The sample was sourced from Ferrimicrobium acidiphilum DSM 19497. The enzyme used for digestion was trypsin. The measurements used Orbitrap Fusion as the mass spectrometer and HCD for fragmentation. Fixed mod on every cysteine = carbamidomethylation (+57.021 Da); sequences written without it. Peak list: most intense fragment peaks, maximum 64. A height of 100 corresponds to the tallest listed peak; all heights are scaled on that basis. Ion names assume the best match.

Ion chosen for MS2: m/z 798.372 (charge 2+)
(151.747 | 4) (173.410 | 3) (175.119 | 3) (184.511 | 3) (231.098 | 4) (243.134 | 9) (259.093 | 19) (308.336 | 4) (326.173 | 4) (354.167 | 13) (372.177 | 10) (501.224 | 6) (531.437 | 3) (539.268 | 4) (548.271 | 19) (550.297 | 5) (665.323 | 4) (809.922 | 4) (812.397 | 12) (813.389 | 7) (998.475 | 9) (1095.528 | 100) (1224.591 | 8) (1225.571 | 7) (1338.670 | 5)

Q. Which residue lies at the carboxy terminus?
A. The residue is arginine (R).

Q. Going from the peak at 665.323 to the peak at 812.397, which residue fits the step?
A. The gap comes to 147.074. The residue that fits is phenylalanine (F), residue mass 147.068.

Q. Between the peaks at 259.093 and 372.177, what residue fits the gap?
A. Observed 113.084, residue mass 113.084, matched to leucine or isoleucine (L/I).

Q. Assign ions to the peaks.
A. 175.119 is y1, 550.297 is y4, 665.323 is y5, 812.397 is y6, 998.475 is y7, 1095.528 is y8, 548.271 is y8^2, 1224.591 is y9, 259.093 is b2, 372.177 is b3, 501.224 is b4, 539.268 is y8-H2O^2, 354.167 is b3-H2O, 231.098 is a2, 243.134 is internal EL

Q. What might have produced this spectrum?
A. EELEPWFDDLFR, 99%

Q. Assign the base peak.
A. The signal at m/z 1095.528 corresponds to y8, namely the last 8 residues (PWFDDLFR), charge 1+.

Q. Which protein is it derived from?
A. SPBc2 prophage-derived glycosyltransferase SunS (sunS1, A0A0D8FWE2), residues 86 to 97.

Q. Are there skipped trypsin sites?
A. Zero missed sites.

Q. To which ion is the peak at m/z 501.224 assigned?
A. Peak at m/z 501.224, assigned b4: the first 4 residues (EELE), charge 1+.